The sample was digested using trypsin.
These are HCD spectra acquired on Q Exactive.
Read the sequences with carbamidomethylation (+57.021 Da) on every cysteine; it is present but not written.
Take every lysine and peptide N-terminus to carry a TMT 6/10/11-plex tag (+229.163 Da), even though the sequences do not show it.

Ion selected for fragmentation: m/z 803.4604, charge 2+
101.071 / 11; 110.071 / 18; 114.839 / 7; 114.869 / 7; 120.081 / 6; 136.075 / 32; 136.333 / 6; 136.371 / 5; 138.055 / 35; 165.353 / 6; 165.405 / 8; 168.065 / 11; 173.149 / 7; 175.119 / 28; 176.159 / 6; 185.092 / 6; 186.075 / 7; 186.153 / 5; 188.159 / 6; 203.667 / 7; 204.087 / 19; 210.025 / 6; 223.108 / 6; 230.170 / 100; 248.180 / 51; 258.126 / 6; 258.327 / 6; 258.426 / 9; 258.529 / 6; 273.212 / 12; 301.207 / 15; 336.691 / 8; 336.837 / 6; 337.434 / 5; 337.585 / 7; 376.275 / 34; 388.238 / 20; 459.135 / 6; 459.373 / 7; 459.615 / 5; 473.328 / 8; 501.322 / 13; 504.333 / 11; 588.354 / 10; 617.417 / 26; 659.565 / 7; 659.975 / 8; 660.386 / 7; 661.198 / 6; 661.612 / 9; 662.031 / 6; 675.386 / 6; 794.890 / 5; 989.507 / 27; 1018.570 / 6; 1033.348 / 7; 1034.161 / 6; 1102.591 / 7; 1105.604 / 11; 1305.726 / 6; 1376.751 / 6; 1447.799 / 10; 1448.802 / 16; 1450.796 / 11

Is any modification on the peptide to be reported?
No reportable modification.

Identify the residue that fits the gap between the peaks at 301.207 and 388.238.
The residue mass of serine (S) is 87.032, which matches the gap of 87.031.

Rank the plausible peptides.
  ASLSSQADLQK: firm, 99%

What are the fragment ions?
immonium Q = 101.071, tag ion = 230.170, a1+ = 273.212, b1+ = 301.207, y1+ = 376.275, b2+ = 388.238, a3+ = 473.328, b3+ = 501.322, y2+ = 504.333, b4+ = 588.354, y3+ = 617.417, b5+ = 675.386, b8+ = 989.507, y7+ = 1018.570, b9+ = 1102.591, y8+ = 1105.604, y10+ = 1305.726

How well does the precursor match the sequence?
The expected m/z is 803.4642, making the error -4.8 ppm.

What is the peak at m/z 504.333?
It is y2+ at m/z 504.333: the last 2 residues (QK), charge 1+.

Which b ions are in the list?
b1, b2, b3, b4, b5, b8 and b9.